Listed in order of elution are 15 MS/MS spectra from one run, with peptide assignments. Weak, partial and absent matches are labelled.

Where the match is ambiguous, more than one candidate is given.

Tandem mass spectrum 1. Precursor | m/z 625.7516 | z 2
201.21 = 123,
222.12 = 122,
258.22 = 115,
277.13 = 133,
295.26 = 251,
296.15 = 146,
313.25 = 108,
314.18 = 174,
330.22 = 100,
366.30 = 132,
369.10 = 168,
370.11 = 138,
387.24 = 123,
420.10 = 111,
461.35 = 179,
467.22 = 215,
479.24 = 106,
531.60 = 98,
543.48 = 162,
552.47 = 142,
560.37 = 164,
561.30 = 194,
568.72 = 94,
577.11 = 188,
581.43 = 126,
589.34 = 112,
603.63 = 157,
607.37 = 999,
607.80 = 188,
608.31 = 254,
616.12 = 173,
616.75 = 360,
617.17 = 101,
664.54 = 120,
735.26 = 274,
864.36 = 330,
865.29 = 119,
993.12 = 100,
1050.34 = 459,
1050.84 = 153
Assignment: AEGEEADESEGK
Assignment confidence: near certain, 99%
Chemical formula: C48H75N13O26
Explained intensity: 29%
Marked peaks: b2 (201.21), b3 (258.22), b4-H2O (369.10), b4 (387.24), y4 (420.10), parent-H2O^2 (616.75), y7 (735.26), y8 (864.36), y8 iso1 (865.29), y10 (1050.34)

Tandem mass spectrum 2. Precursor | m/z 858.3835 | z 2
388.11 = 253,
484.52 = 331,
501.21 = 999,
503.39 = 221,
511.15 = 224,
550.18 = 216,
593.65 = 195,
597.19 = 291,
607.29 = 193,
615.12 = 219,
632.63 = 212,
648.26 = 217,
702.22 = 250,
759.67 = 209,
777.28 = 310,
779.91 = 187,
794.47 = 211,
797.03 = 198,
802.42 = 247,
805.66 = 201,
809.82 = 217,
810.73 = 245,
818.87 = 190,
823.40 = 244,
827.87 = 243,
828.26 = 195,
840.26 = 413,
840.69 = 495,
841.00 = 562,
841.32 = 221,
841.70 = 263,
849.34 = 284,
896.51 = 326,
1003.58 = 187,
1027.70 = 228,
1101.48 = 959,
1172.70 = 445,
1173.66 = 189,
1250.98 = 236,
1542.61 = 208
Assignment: SAGGDGVAGGGGAGGGGAGAAER
Assignment confidence: toss-up, 60%
Marked peaks: b5 (388.11), y5 (503.39), b8-H2O (597.19), b8 (615.12), y10 (802.42), parent-H2O^2 (849.34), b13-H2O (896.51), y15 (1101.48), y16 (1172.70), y16 iso1 (1173.66)

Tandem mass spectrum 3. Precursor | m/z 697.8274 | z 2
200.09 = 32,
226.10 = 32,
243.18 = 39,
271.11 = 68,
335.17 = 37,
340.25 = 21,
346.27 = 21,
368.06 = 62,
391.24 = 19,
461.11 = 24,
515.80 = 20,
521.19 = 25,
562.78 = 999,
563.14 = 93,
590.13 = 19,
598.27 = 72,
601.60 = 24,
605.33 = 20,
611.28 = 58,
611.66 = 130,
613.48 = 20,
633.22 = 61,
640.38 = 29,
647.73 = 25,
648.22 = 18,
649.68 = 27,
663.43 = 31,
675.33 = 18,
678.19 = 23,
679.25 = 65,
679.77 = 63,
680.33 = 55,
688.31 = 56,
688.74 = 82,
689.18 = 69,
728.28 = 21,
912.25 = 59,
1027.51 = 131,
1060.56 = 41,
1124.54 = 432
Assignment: AGAAPPPAEEEEAR
Assignment confidence: very likely, 90%
Chemical formula: C58H91N17O23
Explained intensity: 64%
Marked peaks: b3 (200.09), a4 (243.18), b4 (271.11), a5 (340.25), b5 (368.06), y10^2 (562.78), y11^2 (598.27), parent-H2O^2 (688.74), y8-H2O (912.25), y9 (1027.51), y10 (1124.54)

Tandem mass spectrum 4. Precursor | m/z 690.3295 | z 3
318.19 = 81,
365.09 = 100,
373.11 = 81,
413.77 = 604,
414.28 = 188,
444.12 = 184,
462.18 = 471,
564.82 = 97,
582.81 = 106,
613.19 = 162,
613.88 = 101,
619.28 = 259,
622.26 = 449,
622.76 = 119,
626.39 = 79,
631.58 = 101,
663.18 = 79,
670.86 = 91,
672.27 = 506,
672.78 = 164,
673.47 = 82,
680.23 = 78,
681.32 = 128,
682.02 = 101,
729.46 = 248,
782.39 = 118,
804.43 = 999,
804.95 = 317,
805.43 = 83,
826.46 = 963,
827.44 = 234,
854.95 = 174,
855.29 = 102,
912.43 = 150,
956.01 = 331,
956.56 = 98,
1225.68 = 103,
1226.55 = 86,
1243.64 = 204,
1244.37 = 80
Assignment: SASDTPPTNKEDPPPVMSAK
Assignment confidence: very likely, 90%
Chemical formula: C87H141N23O33S
Explained intensity: 60%
Marked peaks: y8^2 (413.77), b5-H2O (444.12), b5 (462.18), b11^2 (564.82), b12^2 (622.26), b13^2 (670.86), y7 (729.46), y15^2 (804.43), y8 (826.46), y8 iso1 (827.44), y16^2 (854.95), y17^2 (912.43), y18^2 (956.01), b12 (1243.64)

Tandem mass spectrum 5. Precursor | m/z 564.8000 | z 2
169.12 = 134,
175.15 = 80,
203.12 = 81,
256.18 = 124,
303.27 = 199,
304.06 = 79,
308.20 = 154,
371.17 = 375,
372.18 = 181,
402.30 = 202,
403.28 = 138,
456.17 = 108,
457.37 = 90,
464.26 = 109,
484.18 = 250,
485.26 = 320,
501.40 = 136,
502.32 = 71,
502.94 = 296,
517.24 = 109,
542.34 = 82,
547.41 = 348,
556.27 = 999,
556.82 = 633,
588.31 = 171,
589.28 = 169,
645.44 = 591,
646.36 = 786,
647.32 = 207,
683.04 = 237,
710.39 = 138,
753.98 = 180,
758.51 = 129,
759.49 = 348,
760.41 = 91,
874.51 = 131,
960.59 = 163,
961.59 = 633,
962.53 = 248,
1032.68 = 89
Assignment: PASDLGSVVQR
Assignment confidence: near certain, 99%
Chemical formula: C47H81N15O17
Explained intensity: 37%
Marked peaks: b2 (169.12), y1 (175.15), b3 (256.18), y2 (303.27), b4 (371.17), y3 (402.30), b5 (484.18), y4 (501.40), parent-H2O^2 (556.27), y5 (588.31), y6 (645.44), y7 (758.51), y9 (960.59)

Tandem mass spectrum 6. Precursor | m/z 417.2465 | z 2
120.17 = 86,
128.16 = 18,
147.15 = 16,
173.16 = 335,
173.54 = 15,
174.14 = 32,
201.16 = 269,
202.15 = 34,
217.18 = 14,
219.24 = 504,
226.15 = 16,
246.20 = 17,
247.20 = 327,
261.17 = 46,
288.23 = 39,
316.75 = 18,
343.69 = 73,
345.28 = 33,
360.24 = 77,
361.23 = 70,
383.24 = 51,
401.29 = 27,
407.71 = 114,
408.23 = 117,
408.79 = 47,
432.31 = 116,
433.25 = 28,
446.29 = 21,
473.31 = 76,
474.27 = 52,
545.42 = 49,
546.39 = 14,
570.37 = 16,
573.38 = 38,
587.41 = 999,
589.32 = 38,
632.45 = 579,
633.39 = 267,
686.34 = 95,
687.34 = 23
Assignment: FVNLVNK
Assignment confidence: near certain, 99%
Chemical formula: C39H64N10O10
Explained intensity: 53%
Marked peaks: y1 (147.15), a2 (219.24), b2 (247.20), y2 (261.17), y6^2 (343.69), y3 (360.24), b3 (361.23), parent-H2O^2 (408.23), a4 (446.29), y4 (473.31), b4 (474.27), a5 (545.42), b5 (573.38), y5 (587.41), y6 (686.34)

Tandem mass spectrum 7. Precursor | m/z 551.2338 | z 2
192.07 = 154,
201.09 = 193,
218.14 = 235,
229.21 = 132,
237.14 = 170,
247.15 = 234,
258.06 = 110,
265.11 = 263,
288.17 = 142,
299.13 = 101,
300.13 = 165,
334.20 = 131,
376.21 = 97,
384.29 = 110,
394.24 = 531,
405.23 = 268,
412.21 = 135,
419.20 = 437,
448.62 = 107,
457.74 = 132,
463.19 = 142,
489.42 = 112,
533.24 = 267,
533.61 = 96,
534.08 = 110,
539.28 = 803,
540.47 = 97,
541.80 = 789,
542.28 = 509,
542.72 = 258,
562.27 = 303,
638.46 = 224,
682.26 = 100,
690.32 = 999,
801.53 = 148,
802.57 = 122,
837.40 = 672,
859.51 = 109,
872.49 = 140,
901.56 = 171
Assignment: YTFPC[+57.0215]EER
Assignment confidence: very likely, 90%
Chemical formula: C48H68N12O16S
Explained intensity: 43%
Marked peaks: a2 (237.14), b2-H2O (247.15), b2 (265.11), a3 (384.29), b3-H2O (394.24), b3 (412.21), y6^2 (419.20), parent-H2O^2 (541.80), y5 (690.32), y6 (837.40)

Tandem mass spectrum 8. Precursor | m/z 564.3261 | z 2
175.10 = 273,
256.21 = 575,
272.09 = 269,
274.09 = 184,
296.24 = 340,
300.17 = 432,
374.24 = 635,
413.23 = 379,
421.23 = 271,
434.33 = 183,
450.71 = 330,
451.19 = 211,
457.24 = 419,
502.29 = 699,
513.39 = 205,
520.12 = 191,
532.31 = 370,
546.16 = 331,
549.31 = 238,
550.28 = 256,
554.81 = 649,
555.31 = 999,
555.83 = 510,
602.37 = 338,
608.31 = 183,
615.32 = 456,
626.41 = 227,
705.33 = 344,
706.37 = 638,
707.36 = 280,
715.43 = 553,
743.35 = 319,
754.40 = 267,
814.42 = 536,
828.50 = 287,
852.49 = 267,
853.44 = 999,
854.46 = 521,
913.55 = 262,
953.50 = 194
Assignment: LTVAQLQAQR
Assignment confidence: near certain, 99%
Chemical formula: C48H86N16O15
Explained intensity: 39%
Marked peaks: y1 (175.10), b3-H2O (296.24), y3 (374.24), y8^2 (457.24), y4 (502.29), b5 (513.39), parent-H2O^2 (555.31), b6-H2O (608.31), y5 (615.32), b6 (626.41), y6 (743.35), b7 (754.40), y7 (814.42), y8 (913.55), b9 (953.50)

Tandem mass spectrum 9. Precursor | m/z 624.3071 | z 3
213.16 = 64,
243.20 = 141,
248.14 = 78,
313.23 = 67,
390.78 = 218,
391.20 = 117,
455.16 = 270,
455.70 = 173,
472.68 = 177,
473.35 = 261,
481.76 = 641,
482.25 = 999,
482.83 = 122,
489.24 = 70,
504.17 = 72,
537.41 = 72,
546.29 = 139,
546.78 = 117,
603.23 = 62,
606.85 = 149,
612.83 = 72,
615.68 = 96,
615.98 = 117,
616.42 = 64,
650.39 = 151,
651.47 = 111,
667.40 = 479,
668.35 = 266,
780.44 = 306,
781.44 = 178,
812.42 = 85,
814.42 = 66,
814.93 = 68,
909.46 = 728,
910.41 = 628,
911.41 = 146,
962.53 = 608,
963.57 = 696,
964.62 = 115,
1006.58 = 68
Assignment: HVESDVLEPTNPYAATK
Assignment confidence: very likely, 90%
Chemical formula: C82H127N21O29
Explained intensity: 47%
Marked peaks: y2 (248.14), b7^2 (390.78), b8^2 (455.16), y9^2 (481.76), y10-H2O^2 (537.41), y10^2 (546.29), y6 (650.39), b6 (667.40), b6 iso1 (668.35), b7 (780.44), b7 iso1 (781.44), b15^2 (812.42), b8 (909.46), y9 (962.53), b9 (1006.58)

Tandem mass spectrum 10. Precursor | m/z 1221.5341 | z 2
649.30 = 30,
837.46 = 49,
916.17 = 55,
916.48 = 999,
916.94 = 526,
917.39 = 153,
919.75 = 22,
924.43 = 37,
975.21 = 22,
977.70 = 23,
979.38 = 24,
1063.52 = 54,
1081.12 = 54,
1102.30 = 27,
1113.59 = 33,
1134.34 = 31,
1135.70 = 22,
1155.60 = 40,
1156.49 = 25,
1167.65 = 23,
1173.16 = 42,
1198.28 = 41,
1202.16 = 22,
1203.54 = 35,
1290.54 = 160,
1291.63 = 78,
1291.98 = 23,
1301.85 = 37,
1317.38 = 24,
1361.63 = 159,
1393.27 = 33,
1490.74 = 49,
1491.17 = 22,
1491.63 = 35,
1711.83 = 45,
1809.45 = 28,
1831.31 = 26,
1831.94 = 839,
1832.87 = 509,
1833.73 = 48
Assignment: GTC[+57.0215]VNAEGYEAPVDAAQADTSSTK
Assignment confidence: toss-up, 60%
Marked peaks: y8 (837.46), a9 (924.43), y10 (979.38), b10-H2O (1063.52), b11-H2O (1134.34), y13 (1290.54), y13 iso1 (1291.63), y14 (1361.63), y15 (1490.74)

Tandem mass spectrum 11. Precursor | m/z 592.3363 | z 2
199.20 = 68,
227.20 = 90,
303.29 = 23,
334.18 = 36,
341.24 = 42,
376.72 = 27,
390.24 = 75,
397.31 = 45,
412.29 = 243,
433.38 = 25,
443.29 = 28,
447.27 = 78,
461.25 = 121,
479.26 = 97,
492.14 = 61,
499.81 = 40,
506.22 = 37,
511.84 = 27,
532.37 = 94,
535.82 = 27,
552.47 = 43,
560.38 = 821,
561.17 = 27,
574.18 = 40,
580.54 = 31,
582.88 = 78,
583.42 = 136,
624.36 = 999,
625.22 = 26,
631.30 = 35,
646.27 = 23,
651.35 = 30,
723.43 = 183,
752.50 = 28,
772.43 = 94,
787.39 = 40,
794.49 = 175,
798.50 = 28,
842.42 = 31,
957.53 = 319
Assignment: ILYAVPDPPAK
Assignment confidence: near certain, 99%
Chemical formula: C57H90N12O15
Explained intensity: 81%
Marked peaks: a2 (199.20), b2 (227.20), b3 (390.24), y4 (412.29), a4 (433.38), b4-H2O (443.29), b4 (461.25), y9^2 (479.26), a5 (532.37), y10^2 (535.82), b5 (560.38), parent-H2O^2 (583.42), y6 (624.36), y6 iso1 (625.22), y7 (723.43), b7 (772.43), y8 (794.49), y9 (957.53)

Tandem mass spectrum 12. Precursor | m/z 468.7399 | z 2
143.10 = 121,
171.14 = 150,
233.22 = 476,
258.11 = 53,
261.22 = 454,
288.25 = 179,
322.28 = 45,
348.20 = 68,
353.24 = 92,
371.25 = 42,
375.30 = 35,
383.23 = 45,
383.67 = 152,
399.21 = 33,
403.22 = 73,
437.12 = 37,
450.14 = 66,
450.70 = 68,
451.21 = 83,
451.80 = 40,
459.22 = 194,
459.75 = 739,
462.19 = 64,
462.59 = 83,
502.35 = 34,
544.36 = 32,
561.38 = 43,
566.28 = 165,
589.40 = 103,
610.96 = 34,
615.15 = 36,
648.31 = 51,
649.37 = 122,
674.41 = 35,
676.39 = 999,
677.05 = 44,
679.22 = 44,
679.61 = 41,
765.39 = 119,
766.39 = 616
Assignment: AVSIEDFR
Assignment confidence: near certain, 99%
Chemical formula: C41H65N11O14
Explained intensity: 37%
Marked peaks: a2 (143.10), b2 (171.14), b3 (258.11), y2 (322.28), b4-H2O (353.24), b4 (371.25), y6^2 (383.67), y3 (437.12), parent-H2O^2 (459.75), y4 (566.28), y6 (766.39)

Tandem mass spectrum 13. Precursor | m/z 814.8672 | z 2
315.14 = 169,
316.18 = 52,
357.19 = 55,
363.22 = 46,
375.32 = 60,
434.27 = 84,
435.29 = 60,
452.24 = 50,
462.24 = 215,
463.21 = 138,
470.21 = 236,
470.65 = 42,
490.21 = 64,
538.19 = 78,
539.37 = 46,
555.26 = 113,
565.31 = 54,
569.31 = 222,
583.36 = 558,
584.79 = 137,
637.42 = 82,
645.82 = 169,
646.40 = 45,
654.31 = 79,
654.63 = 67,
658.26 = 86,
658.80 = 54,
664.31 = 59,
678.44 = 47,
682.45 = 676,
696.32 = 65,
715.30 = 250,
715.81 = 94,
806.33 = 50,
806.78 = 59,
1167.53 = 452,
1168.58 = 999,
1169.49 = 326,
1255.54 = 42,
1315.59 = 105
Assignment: SINFPC[+57.0215]EENYTVR
Assignment confidence: very likely, 90%
Chemical formula: C70H105N19O24S
Explained intensity: 23%
Marked peaks: b3 (315.14), y3-H2O (357.19), y3 (375.32), a4 (434.27), b4 (462.24), y4 (538.19), y10^2 (658.26), y11^2 (715.30), y9 (1167.53)

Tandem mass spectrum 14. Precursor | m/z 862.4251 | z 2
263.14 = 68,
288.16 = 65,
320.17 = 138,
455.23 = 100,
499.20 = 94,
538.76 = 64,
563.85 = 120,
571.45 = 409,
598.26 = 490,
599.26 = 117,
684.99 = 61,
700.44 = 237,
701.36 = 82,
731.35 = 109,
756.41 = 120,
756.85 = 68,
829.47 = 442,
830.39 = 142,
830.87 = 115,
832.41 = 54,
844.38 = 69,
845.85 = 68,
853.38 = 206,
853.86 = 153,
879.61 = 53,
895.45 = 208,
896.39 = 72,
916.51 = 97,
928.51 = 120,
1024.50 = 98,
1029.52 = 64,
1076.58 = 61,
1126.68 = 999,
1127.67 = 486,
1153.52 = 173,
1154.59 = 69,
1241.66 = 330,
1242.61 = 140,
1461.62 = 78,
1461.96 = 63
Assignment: VYGYDPTVEEPSVLR
Assignment confidence: near certain, 99%
Chemical formula: C78H118N18O26
Explained intensity: 83%
Marked peaks: b2 (263.14), y2 (288.16), b3 (320.17), a4 (455.23), y10^2 (563.85), y5 (571.45), b5 (598.26), b5 iso1 (599.26), y6 (700.44), y6 iso1 (701.36), y13^2 (731.35), y7 (829.47), y7 iso1 (830.39), parent-H2O^2 (853.38), b8 (895.45), b8 iso1 (896.39), y8 (928.51), b9 (1024.50), y9 (1029.52), y10 (1126.68), y10 iso1 (1127.67), b10 (1153.52), b10 iso1 (1154.59), y11 (1241.66), y11 iso1 (1242.61), y13 (1461.62)

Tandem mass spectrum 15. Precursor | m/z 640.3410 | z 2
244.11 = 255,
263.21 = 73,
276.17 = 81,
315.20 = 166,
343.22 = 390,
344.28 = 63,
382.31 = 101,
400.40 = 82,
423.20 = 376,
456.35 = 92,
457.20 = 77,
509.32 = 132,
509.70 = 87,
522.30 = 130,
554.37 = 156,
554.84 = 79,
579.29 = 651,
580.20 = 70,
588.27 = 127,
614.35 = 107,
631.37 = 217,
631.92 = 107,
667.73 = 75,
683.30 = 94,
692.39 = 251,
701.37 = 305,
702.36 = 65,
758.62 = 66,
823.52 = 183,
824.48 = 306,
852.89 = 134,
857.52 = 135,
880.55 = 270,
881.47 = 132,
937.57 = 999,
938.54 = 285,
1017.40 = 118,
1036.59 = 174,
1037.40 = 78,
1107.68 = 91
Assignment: TAAVGGMLGVFTR
Assignment confidence: near certain, 99%
Chemical formula: C56H94N16O16S
Explained intensity: 80%
Marked peaks: b3 (244.11), y2 (276.17), a4 (315.20), b4 (343.22), b5-H2O (382.31), b5 (400.40), y3 (423.20), b6 (457.20), y4 (522.30), y11^2 (554.37), y5 (579.29), y5 iso1 (580.20), b7 (588.27), parent-H2O^2 (631.37), b8-H2O (683.30), y6 (692.39), b8 (701.37), b8 iso1 (702.36), y7 (823.52), b10 (857.52), y8 (880.55), y8 iso1 (881.47), y9 (937.57), y9 iso1 (938.54), y10 (1036.59), y10 iso1 (1037.40), y11 (1107.68)

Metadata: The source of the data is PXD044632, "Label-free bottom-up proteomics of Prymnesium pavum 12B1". The sample originates from Prymnesium parvum. Enzyme used for proteolysis: trypsin. Instrument and fragmentation method: Orbitrap Fusion, CID. The fragment scans are low resolution (about ±0.5 m/z).